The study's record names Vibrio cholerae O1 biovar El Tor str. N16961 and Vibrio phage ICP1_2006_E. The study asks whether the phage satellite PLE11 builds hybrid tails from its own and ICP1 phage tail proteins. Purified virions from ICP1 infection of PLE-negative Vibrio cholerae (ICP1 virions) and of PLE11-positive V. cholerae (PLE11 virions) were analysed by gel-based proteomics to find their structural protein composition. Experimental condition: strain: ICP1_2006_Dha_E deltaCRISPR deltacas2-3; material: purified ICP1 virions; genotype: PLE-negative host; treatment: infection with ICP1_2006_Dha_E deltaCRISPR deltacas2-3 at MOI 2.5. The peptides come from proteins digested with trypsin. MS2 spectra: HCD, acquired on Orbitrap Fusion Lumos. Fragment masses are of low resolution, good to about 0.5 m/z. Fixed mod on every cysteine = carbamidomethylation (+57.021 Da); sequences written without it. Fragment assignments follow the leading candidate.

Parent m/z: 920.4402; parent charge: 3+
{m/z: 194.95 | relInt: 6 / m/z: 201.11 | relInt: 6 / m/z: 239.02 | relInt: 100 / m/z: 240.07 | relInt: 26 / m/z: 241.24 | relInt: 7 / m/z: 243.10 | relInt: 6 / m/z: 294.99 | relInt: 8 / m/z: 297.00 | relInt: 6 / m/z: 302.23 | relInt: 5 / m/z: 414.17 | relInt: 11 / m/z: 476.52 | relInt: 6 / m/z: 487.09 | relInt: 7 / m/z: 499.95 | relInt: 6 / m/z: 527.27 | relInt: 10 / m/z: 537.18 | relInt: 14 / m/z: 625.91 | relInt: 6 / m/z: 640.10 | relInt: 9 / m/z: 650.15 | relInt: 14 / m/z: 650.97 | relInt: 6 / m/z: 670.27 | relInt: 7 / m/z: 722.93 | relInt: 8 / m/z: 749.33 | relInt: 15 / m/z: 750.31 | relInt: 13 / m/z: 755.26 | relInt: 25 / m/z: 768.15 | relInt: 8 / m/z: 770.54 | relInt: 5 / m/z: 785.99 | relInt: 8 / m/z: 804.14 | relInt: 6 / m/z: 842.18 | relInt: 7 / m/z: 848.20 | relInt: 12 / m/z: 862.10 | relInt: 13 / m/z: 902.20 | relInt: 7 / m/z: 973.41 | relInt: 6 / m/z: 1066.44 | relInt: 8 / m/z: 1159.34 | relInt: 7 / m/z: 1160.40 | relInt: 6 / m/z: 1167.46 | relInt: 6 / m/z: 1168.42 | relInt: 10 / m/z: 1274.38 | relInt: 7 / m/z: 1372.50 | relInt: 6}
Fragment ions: 537.18 = y4, 650.15 = y5 +L, 749.33 = y6 +V, 848.20 = y7 +V, 1066.44 = y9 +SM, 1167.46 = y10 +T, 414.17 = b3 +RQE, 527.27 = b4 +I, 640.10 = b5 +I, 755.26 = b6 +D, 842.18 = b7 +S, 973.41 = b8 +M, 487.09 = b8^2, 1159.34 = b10 +GE, 650.97 = y5 13C, 1160.40 = b10 13C
What it could be:
1) RQEIIDSMGENN(+0.98)GFTSMVVLCTTR (55%)
2) RQEIIDSMGEN(+0.98)NGFTSMVVLCTTR (30%)
These differ only in where the modification sits.
Source protein: Putative major head protein (ORF122, F1D1E5) | Residues: 188-211